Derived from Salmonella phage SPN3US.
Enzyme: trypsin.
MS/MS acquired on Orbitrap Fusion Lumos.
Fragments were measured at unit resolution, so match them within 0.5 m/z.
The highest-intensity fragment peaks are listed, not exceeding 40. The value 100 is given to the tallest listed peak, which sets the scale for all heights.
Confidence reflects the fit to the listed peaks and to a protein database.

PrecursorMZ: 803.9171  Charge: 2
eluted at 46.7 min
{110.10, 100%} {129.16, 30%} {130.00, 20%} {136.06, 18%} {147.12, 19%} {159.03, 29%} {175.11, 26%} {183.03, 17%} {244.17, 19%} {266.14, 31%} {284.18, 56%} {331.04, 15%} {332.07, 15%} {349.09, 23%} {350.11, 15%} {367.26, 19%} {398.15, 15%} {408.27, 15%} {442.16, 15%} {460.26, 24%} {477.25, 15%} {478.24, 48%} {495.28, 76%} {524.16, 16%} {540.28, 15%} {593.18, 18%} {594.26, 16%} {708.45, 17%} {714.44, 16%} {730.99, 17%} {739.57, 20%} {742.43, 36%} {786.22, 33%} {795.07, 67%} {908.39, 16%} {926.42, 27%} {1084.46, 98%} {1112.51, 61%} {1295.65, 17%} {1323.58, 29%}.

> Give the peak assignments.
y1 +K = 147.12; y2 +H = 284.18; y3 +N = 398.15; y4 +P = 495.28; b3 +RVW = 442.16; b6 +VSN = 742.43; b8 +PS = 926.42; b9 +W = 1112.51; b11 +PN = 1323.58; b12^2 +H = 730.99; y2-H2O = 266.14; y4-H2O = 477.25; y4-NH3 = 478.24; b4-NH3 = 524.16; b8-H2O = 908.39; a1 = 129.16; a6 = 714.44; a11 = 1295.65; prec-H2O^2 = 795.07; Imm-H = 110.10; Imm-W = 159.03

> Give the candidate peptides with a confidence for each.
RVWVSNPSWPNHK (0.99)

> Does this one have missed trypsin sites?
Yes, 1: after R1.

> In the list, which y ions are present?
y1, y2, y3 and y4.

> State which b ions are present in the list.
b3, b6, b8, b9, b11 and b12.

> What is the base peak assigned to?
Peak at m/z 110.10, assigned Imm-H: the immonium ion of histidine.